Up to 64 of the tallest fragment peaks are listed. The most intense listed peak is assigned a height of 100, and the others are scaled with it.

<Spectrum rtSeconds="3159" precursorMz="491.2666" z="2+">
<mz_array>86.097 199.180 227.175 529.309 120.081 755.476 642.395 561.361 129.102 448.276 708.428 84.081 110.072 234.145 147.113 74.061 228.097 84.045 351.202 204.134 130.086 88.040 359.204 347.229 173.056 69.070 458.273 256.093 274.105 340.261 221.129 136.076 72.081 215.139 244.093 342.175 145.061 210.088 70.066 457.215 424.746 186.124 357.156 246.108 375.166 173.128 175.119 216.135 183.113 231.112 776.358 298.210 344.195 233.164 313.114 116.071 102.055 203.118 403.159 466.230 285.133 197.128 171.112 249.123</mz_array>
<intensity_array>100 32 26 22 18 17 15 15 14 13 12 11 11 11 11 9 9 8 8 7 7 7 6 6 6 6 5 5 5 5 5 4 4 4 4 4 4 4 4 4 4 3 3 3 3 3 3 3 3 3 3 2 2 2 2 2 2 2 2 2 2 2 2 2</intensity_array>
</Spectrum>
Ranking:
1) DGTFLTLSK (confident)
Molecular formula: C44H72N10O15
Theoretical neutral mass: 980.5179 Da
Mass error: +0.8 ppm
Matched intensity: 53%
Bonds covered: 7 of 8
Precursor neutral mass: 980.519 Da
Stretches of unproven order: D1-G2
Ions assigned:
m/z 147.113: y1
m/z 234.145: y2
m/z 347.229: y3
m/z 448.276: y4
m/z 561.361: y5
m/z 708.428: y6
m/z 173.056: b2
m/z 274.105: b3
m/z 129.102: y1-H2O
m/z 130.086: y1-NH3
m/z 216.135: y2-H2O
m/z 424.746: y8-H2O++
m/z 256.093: b3-H2O
m/z 403.159: b4-H2O
m/z 88.040: a1
m/z 145.061: a2
m/z 246.108: a3
m/z 197.128: internal LT-H2O
m/z 215.139: internal LT
m/z 221.129: internal TF-CO
m/z 231.112: internal TF-H2O
m/z 249.123: internal TF
m/z 74.061: T immonium
m/z 84.081: K-NH3 immonium
m/z 86.097: L/I immonium
m/z 120.081: F immonium

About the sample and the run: The sample was obtained from Maribacter sp. MAR_2009_72. Conditions of this sample: strain: MAR_2009_72 (DSM 29384); material: cells; medium: HaHa_100V with 0.3 g/L casamino acids; treatment: galactose; dose: 2 g/L; time: harvest at OD600 0.25. The digestion used trypsin. Fragmentation was carried out by HCD, with Q Exactive HF as the instrument.